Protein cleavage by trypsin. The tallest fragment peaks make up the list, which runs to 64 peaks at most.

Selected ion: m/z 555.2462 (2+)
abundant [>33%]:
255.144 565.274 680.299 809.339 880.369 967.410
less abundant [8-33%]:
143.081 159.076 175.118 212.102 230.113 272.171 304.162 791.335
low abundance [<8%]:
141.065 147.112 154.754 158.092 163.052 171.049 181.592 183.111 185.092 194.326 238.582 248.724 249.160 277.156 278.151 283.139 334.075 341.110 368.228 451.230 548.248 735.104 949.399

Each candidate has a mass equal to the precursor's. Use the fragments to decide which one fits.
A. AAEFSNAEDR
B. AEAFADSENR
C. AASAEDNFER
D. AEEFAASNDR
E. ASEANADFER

AASAEDNFER, choice C.

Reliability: 99%
Marked peaks: internal AS-H2O 141.07, b2 143.08, y1-NH3 158.09, internal AS 159.08, y1 175.12, b3-H2O 212.10, b3 230.11, b4-H2O 283.14, y2 304.16, y3 451.23, y4-NH3 548.25, y4 565.27, y5 680.30, y6-H2O 791.34, y6 809.34, y7 880.37, y8-H2O 949.40, y8 967.41